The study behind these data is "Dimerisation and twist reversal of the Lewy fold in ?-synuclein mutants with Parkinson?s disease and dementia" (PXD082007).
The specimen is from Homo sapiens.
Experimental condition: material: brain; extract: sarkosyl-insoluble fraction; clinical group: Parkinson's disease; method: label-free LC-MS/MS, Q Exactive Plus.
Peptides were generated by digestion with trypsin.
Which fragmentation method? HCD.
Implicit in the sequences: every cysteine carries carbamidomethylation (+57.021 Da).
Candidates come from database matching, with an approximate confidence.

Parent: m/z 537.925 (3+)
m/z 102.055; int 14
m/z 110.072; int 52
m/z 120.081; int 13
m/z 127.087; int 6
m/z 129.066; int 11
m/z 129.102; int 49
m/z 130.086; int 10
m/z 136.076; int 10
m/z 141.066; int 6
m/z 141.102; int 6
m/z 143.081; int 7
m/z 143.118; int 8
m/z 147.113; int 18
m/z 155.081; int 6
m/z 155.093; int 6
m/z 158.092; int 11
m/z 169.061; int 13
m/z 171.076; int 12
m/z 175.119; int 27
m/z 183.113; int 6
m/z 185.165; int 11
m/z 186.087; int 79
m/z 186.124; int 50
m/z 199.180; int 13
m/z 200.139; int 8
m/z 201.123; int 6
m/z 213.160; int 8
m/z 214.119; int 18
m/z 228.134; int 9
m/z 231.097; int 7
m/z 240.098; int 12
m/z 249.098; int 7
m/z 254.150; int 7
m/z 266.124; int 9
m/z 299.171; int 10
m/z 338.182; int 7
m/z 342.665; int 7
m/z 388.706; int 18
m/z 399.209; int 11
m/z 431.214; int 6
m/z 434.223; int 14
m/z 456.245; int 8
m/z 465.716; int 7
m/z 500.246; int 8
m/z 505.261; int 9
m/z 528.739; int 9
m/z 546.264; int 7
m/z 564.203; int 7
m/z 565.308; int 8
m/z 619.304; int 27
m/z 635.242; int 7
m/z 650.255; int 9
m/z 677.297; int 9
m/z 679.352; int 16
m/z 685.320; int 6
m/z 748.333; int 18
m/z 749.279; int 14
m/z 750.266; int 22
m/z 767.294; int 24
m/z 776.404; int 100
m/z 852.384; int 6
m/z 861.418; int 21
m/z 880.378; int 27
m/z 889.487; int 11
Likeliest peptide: QHEADADLINAGKET
P(correct): 90%
Modified residues: none
Molecular formula: C66H106N20O27
Intensity explained: 27%
Backbone bonds with an ion: 6 of 14
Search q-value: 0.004
Protein: Succinyl-CoA:3-ketoacid coenzyme A transferase 1, mitochondrial (OXCT1, P55809)
Species: Homo sapiens
Measured neutral mass: 1610.753 Da
Specificity: one end was not made by the enzyme
Interpreted peaks: 102.055 y1-H2O, 110.072 immonium H, 231.097 y2-H2O, 249.098 b2-NH3, 266.124 b2, 299.171 int(INA), 434.223 y4, 456.245 int(DLIN), 505.261 y5, 564.203 b5-NH3, 619.304 y6, 635.242 b6-NH3, 749.279 b7-H2O, 750.266 b7-NH3, 767.294 b7, 852.384 a8, 880.378 b8